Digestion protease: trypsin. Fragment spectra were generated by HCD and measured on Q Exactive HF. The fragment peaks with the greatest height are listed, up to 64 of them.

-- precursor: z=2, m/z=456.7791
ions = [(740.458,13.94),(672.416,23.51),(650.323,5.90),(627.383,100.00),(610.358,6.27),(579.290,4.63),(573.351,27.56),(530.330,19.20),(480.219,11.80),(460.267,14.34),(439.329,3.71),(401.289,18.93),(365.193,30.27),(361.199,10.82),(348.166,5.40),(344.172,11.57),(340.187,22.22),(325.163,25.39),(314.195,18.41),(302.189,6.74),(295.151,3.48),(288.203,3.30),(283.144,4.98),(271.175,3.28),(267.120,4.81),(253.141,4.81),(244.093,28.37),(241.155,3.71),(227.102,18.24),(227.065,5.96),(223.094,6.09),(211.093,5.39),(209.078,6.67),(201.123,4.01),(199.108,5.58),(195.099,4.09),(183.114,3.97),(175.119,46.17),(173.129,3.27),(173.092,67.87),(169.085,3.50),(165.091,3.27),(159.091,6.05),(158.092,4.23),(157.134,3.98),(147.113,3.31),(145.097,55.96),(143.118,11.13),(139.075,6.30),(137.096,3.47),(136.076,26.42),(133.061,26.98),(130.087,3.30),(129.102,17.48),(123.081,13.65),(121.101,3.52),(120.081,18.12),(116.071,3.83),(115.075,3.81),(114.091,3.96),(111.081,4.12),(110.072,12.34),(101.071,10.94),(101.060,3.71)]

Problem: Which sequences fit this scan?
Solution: TALPEIIR
Estimated confidence: 99%
Runners-up: n/a

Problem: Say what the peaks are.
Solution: [(175.119, "y1"), (288.203, "y2"), (401.289, "y3"), (530.330, "y4"), (627.383, "y5"), (314.195, "y5++"), (173.092, "b2"), (158.092, "y1-NH3"), (271.175, "y2-NH3"), (610.358, "y5-NH3"), (145.097, "a2"), (199.108, "internal PE-CO"), (227.102, "internal PE"), (340.187, "internal LPE")]

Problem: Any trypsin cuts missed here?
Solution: None.

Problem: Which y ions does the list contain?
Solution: y1, y2, y3, y4 and y5.

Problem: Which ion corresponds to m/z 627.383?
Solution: At m/z 627.383: y5, corresponding to the last 5 residues (PEIIR), charge 1+.